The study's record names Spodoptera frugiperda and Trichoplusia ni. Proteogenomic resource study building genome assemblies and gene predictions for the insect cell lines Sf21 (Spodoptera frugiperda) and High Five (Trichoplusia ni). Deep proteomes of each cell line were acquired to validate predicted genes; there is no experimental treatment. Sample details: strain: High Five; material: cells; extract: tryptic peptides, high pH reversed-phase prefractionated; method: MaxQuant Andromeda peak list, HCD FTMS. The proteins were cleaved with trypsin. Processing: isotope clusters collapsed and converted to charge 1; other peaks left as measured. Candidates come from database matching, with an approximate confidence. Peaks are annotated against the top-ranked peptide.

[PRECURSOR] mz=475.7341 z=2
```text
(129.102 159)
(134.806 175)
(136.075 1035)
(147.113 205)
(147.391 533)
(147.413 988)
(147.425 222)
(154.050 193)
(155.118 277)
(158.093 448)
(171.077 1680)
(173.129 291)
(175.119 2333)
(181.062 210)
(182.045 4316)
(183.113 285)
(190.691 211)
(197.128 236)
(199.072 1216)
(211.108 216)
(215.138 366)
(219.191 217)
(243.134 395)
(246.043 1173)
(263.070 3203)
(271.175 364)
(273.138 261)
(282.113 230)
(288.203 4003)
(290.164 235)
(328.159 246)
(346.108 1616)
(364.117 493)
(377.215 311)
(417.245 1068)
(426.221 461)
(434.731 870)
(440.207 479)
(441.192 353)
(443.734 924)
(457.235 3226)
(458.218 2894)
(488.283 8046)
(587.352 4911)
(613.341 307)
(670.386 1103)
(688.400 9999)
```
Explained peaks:
| m/z | ion |
|---|---|
| 175.12 | y1 |
| 288.20 | y2 |
| 417.25 | y3 |
| 488.28 | y4 |
| 587.35 | y5 |
| 688.40 | y6 |
| 263.07 | b2 |
| 364.12 | b3 |
| 158.09 | y1-NH3 |
| 271.18 | y2-NH3 |
| 670.39 | y6-H2O |
| 199.07 | b2-CH4SO |
| 346.11 | b3-H2O |
| 443.73 | parent-CH4SO++ |
| 215.14 | int EL-CO |
| 243.13 | int EL |
Matches:
  DM(+15.99)TVAELR (almost certain, 99%)
Modifications: oxidation on M2
Precursor error: -0.2 ppm
Share of listed intensity explained: 64%
Backbone bonds with an ion: 6 of 7
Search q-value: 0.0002